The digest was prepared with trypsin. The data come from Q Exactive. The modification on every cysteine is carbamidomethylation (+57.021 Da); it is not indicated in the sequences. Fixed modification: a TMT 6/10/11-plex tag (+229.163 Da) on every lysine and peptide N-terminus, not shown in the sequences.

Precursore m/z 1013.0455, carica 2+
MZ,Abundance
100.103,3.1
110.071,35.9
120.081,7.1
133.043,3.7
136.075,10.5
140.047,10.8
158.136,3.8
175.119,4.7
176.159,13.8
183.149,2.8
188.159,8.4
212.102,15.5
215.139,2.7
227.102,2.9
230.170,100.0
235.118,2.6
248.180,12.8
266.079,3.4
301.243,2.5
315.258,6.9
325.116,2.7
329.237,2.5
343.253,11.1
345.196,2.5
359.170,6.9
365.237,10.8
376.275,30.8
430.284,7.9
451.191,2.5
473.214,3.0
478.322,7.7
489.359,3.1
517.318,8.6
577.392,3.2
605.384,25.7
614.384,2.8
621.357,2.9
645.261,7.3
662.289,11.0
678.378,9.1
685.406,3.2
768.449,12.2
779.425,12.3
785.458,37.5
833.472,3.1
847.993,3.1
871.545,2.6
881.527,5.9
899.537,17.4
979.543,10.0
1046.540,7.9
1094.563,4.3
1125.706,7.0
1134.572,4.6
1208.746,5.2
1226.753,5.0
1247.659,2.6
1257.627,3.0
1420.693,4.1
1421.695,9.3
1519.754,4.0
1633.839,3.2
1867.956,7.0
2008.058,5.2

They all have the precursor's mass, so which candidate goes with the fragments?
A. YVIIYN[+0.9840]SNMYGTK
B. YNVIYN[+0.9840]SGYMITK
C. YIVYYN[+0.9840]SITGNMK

C = YIVYYN[+0.9840]SITGNMK. Matched b and y ions per candidate: 4 for A, 1 for B and 12 for C.

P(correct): 98%
Marked peaks:
376.275: y1
621.357: y3
678.378: y4
779.425: y5
979.543: y7
1094.563: y8
1257.627: y9
1420.693: y10
1519.754: y11
605.384: b3
768.449: b4
1046.540: b6
365.237: a1
478.322: a2
577.392: a3
136.075: Y immonium
230.170: cleaved tag